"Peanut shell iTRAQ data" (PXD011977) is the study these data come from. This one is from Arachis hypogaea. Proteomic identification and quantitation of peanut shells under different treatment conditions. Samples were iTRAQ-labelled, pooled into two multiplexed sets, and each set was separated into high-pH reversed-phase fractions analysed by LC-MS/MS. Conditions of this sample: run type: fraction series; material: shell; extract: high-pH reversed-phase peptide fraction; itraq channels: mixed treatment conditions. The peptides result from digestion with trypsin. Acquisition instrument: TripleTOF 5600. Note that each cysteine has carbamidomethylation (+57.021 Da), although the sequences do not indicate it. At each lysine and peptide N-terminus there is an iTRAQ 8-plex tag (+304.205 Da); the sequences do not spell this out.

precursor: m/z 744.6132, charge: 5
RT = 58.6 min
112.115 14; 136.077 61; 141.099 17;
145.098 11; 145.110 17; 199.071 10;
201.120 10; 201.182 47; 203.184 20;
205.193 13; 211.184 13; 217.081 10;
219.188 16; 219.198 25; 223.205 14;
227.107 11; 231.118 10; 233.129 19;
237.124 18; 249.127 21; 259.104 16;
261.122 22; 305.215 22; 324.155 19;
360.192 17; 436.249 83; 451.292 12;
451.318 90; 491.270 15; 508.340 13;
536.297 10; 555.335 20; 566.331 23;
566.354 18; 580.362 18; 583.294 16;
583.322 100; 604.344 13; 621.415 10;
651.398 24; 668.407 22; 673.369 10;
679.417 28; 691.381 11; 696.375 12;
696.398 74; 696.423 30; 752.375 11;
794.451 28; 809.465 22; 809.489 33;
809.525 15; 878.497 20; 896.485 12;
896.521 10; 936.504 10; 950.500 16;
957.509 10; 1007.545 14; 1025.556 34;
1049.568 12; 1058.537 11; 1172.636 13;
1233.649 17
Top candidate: GELSSTAVNAPMVPPEIVSELAPYVVLAEK (prob. 0.60); other (prob. 0.40)
Ion assignments: 136.077 is imm(Y), 451.318 is y1, 491.270 is b2, 580.362 is y2, 604.344 is b3, 651.398 is y3, 673.369 is b4-H2O, 691.381 is b4, 950.500 is b7, 1049.568 is b8
Looks chimeric with: MFLLSEFTYDLDK (3+), giving 696.398 is b3, 794.451 is y4, 957.509 is y5, 1025.556 is b6